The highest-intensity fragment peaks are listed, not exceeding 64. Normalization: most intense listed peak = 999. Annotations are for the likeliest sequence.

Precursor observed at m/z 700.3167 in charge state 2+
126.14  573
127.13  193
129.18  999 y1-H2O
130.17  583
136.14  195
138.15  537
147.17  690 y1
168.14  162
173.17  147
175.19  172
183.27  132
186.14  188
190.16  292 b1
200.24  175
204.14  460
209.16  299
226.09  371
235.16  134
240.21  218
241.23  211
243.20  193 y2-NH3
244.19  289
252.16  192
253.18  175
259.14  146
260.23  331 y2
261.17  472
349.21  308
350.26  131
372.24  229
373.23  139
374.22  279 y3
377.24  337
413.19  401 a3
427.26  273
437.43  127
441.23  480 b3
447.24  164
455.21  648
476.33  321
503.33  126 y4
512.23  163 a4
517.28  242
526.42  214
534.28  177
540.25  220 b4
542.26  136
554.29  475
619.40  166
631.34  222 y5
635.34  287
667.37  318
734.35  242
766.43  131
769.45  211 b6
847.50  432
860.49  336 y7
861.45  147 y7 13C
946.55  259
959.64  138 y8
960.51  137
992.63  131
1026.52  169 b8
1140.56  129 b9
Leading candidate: (+42.01)-M(+15.99)NHVNDQENLK
Conf.: 0.99
Mods: acetylation on the N-terminus and oxidation on M1
Elemental formula: C56H90N18O22S
Calculated monoisotopic mass: 1398.6198 Da
Bonds covered: 8 of 10
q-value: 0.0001

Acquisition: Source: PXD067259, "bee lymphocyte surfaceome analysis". Origin (species): Apis mellifera. Experimental condition: material: hemocytes; extract: cell-surface tryptic shaving peptides. The peptides come from proteins digested with trypsin. Acquisition: HCD on Orbitrap Exploris 240. Fragments were measured at unit resolution, so match them within 0.5 m/z.